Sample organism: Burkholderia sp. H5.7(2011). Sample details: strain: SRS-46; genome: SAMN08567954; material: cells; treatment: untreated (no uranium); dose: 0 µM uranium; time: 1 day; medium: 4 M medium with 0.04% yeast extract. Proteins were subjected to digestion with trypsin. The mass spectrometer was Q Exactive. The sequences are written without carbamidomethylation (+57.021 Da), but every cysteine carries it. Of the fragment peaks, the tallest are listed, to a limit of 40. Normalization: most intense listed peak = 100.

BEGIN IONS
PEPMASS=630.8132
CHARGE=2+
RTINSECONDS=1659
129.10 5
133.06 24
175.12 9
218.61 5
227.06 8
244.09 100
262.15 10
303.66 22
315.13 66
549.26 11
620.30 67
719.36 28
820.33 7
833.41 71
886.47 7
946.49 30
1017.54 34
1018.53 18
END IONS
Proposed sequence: DQALNVATGESR, high, 99%
Explained intensity: 83%; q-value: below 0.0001; Residues the ladder does not order: D1-Q2, T8-E10
Identified fragments: 175.12 y1; 262.15 y2; 549.26 y5; 620.30 y6; 719.36 y7; 833.41 y8; 946.49 y9; 1017.54 y10; 244.09 b2; 315.13 b3; 227.06 b2-NH3